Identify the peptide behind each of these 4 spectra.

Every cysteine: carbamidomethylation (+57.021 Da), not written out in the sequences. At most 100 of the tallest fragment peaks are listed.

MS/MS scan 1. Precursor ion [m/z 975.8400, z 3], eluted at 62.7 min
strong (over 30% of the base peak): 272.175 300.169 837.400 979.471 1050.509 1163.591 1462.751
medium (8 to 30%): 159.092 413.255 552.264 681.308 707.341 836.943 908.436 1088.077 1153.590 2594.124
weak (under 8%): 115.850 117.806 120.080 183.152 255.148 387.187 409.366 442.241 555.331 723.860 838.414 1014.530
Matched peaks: [(552.26, "y4"), (681.31, "y5"), (837.40, "y7"), (908.44, "y8"), (979.47, "y9"), (1050.51, "y10"), (1163.59, "y11"), (1462.75, "y13"), (387.19, "y3-18"), (723.86, "b12-17^2"), (272.18, "int(WL-28)"), (300.17, "int(WL)"), (413.26, "int(WLL)"), (120.08, "Imm-F"), (159.09, "Imm-W")]
Leading candidate: YSNIRGRMESIRWLLAAAGVEFEEK
How sure: very likely, 90%

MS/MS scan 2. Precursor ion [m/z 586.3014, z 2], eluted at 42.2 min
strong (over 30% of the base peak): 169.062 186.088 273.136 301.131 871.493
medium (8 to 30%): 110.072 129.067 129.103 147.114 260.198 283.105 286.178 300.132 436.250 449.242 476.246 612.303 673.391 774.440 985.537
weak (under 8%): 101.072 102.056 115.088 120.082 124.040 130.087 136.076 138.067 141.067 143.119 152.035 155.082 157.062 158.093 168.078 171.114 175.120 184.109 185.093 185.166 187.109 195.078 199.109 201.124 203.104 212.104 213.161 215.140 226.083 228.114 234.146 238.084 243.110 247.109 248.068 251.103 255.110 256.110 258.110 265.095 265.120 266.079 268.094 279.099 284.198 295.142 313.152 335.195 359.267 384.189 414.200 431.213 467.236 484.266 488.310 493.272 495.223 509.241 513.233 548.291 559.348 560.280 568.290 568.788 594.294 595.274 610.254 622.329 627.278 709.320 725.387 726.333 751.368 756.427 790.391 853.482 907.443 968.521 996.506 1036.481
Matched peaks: [(147.11, "y1"), (260.20, "y2"), (359.27, "y3"), (488.31, "y4"), (559.35, "y5"), (673.39, "y6"), (774.44, "y7"), (871.49, "y8"), (436.25, "y8^2"), (985.54, "y9"), (493.27, "y9^2"), (186.09, "b2"), (300.13, "b3"), (129.10, "y1-18"), (130.09, "y1-17"), (756.43, "y7-18"), (853.48, "y8-18"), (484.27, "y9-18^2"), (548.29, "y10-18^2"), (168.08, "b2-18"), (169.06, "b2-17"), (283.11, "b3-17"), (158.09, "a2"), (171.11, "int(PT-28)"), (184.11, "int(NP-28)"), (185.17, "int(VL-28)"), (199.11, "int(PT)"), (212.10, "int(NP)"), (213.16, "int(VL)"), (243.11, "int(QN)"), (295.14, "int(NPT-18)"), (313.15, "int(NPT)"), (384.19, "int(PTNA)"), (414.20, "int(NAEV)"), (513.23, "int(PTNAE)"), (612.30, "int(PTNAEV)"), (101.07, "Imm-Q"), (102.06, "Imm-E")]
Leading candidate: GQNPTNAEVLK as its M+1 isotope
How sure: very likely, 90%

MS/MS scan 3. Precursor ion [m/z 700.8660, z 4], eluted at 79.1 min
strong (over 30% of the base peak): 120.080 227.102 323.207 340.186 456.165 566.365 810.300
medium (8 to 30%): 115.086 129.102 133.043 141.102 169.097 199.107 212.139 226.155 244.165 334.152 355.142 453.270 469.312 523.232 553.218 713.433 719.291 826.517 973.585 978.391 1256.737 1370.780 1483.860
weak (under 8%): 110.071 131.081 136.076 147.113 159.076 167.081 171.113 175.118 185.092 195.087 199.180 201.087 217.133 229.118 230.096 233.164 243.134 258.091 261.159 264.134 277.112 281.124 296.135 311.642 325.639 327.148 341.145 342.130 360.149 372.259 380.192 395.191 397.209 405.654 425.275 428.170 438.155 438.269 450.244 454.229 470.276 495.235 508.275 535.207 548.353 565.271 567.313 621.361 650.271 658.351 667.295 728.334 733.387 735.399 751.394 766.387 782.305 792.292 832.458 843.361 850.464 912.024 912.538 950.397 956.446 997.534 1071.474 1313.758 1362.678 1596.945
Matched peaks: [(147.11, "y1"), (244.17, "y2"), (372.26, "y3"), (469.31, "y4"), (566.37, "y5"), (713.43, "y6"), (826.52, "y7"), (973.59, "y8"), (1256.74, "y11"), (1313.76, "y12"), (1370.78, "y13"), (1483.86, "y14"), (1596.95, "y15"), (912.02, "y17^2"), (129.10, "y1-18"), (226.16, "y2-18"), (323.21, "int(PPK)"), (340.19, "int(PEL)"), (355.14, "int(PCP)"), (395.19, "int(PAPE)"), (453.27, "int(PELL)"), (470.28, "int(FPPK)"), (508.28, "int(PAPEL)"), (567.31, "int(PELLGG)"), (621.36, "int(PAPELL)"), (120.08, "Imm-F"), (133.04, "Imm-C(cam)")]
Leading candidate: (ac)-PPCPRCPAPELLGGPSVFLFPPKPK
How sure: very likely, 90%

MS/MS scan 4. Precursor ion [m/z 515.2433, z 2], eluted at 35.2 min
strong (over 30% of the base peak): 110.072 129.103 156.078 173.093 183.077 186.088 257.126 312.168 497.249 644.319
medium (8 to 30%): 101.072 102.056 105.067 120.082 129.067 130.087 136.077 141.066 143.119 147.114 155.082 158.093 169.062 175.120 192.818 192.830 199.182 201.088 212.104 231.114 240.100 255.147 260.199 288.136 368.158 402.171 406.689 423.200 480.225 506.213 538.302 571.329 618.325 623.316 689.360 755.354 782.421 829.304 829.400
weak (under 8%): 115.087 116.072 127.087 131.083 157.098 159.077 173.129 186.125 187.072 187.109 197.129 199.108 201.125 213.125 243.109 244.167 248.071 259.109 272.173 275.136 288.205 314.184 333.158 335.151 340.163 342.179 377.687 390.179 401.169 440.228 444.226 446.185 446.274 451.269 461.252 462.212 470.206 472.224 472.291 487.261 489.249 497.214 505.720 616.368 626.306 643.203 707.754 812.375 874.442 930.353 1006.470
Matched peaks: [(156.08, "y1"), (255.15, "y2"), (312.17, "y3"), (440.23, "y4"), (497.25, "y5"), (644.32, "y6"), (829.40, "y8"), (201.09, "b2"), (423.20, "y4-17"), (480.23, "y5-17"), (755.35, "y7-17"), (812.38, "y8-17"), (406.69, "y8-17^2"), (183.08, "b2-18"), (240.10, "b3-18"), (368.16, "b4-18"), (102.06, "a1"), (173.09, "a2"), (129.07, "int(AG)"), (129.10, "int(GV-28)"), (157.10, "int(GV)"), (158.09, "int(GQ-28)"), (186.09, "int(GQ)"), (243.11, "int(GQG)"), (257.13, "int(AGQ)"), (333.16, "int(GQF)"), (342.18, "int(GQGV)"), (390.18, "int(GQFG)"), (101.07, "Imm-Q"), (110.07, "Imm-H"), (120.08, "Imm-F")]
Leading candidate: EAGQFGQGVH
How sure: near certain, 99%

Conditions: Organism of origin: Homo sapiens. Fragmentation | HCD.